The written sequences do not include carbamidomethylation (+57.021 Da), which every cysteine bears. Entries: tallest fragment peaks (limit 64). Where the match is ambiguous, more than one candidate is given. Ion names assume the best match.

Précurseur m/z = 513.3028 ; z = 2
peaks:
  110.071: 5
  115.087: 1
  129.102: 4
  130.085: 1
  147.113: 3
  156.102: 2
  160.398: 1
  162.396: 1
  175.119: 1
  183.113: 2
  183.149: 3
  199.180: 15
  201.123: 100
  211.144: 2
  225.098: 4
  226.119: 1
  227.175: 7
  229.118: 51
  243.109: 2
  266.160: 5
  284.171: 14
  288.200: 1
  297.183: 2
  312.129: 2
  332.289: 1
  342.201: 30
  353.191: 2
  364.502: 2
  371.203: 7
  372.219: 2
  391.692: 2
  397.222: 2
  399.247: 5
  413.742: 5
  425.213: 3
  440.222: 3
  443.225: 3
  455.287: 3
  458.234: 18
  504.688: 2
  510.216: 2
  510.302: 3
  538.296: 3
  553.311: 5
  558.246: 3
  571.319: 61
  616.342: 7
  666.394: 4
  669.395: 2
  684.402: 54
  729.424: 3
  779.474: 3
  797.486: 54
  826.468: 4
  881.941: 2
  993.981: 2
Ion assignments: y1 +K at 147.113, y2 +H at 284.171, y3 +S at 371.203, y4 +S at 458.234, y5 +L at 571.319, y6 +I at 684.402, y7 +L at 797.486, y7++ at 399.247, b2 +DI at 229.118, b3 +L at 342.201, b4 +I at 455.287, y1-H2O at 129.102, y1-NH3 at 130.085, y2-H2O at 266.160, y3-H2O at 353.191, y4-H2O at 440.222, y5-H2O at 553.311, y6-H2O at 666.394, y7-H2O at 779.474, a2 at 201.123, internal IL-CO at 199.180, internal SH at 225.098, internal IL at 227.175, internal SSH at 312.129, internal LSSH at 425.213, immonium H at 110.071
Putative peptide: DILILSSHK (prob. 99%)
Modifications: none
Molecular formula: C46H80N12O14
Precursor mass error: -0.6 ppm
Backbone bonds with an ion: 7 of 8
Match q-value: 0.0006
Measured neutral mass: 1024.591 Da

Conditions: Proteins were digested with trypsin. Which instrument? Orbitrap Fusion Lumos.